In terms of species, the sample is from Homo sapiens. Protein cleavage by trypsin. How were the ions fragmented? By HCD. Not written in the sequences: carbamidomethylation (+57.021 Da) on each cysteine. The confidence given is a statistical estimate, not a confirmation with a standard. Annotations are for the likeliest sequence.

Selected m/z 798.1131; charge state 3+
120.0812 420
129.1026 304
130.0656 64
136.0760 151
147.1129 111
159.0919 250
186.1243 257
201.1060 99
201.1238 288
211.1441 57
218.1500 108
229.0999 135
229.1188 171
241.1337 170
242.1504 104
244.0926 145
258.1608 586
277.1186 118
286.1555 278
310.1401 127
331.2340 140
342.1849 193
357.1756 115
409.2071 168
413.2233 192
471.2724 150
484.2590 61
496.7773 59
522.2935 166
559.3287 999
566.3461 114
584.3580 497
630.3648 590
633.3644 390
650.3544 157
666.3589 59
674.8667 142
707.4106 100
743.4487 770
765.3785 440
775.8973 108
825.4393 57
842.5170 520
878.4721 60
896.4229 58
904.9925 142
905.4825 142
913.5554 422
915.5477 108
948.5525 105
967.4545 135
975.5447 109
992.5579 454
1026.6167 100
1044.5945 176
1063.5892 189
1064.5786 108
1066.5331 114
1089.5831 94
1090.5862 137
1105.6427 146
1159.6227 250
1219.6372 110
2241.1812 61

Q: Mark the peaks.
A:
147.1129	y1 +K
218.1500	y2 +A
331.2340	y3 +L
559.3287	y5 +PM
630.3648	y6 +A
743.4487	y7 +I
842.5170	y8 +V
913.5554	y9 +A
1044.5945	y10 +M
1159.6227	y11 +D
904.9925	y17^2
286.1555	b2 +WV
471.2724	b4 +GK
584.3580	b5 +I
992.5579	b9
496.7773	b9^2
1105.6427	b10 +L
674.8667	b12^2 +QD
825.4393	b15^2 +MAV
129.1026	y1-18
201.1238	y2-17
566.3461	b5-18
666.3589	b12-17^2
258.1608	a2
186.1243	int. GK
201.1060	int. PM-28
211.1441	int. IP
229.0999	int. PM
242.1504	int. LQ
244.0926	int. QD
310.1401	int. PPD
342.1849	int. PML
357.1756	int. LQD
409.2071	int. PPDV
413.2233	int. IAPM
522.2935	int. PPDVL
650.3544	int. PPDVLQ
159.0919	immonium W

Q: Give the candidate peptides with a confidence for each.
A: WVGKIPPDVLQDMAVIAPMLAK
Confidence: 99%

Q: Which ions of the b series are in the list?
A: b2, b4, b5, b9, b10, b12 and b15.

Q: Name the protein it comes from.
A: Protein-tyrosine sulfotransferase 1 (TPST1, O60507), residues 302 to 323.

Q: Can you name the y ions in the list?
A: y1, y2, y3, y5, y6, y7, y8, y9, y10, y11 and y17.

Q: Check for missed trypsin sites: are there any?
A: Missed sites: 1, after K4.